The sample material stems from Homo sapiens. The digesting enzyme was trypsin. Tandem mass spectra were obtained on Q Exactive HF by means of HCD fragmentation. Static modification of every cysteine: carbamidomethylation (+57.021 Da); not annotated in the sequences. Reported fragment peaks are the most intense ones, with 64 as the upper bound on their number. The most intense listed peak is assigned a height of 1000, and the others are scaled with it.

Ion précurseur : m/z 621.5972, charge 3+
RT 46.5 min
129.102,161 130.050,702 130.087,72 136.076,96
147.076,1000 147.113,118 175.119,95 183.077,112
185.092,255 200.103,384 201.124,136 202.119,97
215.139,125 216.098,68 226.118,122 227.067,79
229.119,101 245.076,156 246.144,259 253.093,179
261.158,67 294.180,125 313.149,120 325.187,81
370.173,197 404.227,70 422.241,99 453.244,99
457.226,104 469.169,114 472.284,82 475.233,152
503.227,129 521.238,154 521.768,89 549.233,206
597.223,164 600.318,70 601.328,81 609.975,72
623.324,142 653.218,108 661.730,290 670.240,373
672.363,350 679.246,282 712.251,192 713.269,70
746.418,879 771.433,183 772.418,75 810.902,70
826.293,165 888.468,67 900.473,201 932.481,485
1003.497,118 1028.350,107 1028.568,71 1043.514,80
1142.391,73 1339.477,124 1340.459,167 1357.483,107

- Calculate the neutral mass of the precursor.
  Applying (m/z − 1.00728) × 3 yields 1861.770 Da.

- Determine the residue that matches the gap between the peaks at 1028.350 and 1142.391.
  A difference of 114.041 is observed; it matches asparagine (N), residue mass 114.043.

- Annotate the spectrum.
  y1-17 at 130.050, y1 at 147.076, y2-17 at 229.119, y2 at 246.144, b2 at 253.093, b4 at 469.169, b5 at 597.223, b12-18^2 at 670.240, b12^2 at 679.246, b6 at 712.251, b7 at 826.293, b9 at 1028.350, b10 at 1142.391, b12-18 at 1339.477, b12-17 at 1340.459, b12 at 1357.483

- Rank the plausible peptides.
  HDSEQDNSDNNTIFVQ - 0.99

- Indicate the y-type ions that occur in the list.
  y1 and y2.

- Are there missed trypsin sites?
  The peptide contains none.

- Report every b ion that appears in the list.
  b2, b4, b5, b6, b7, b9, b10 and b12.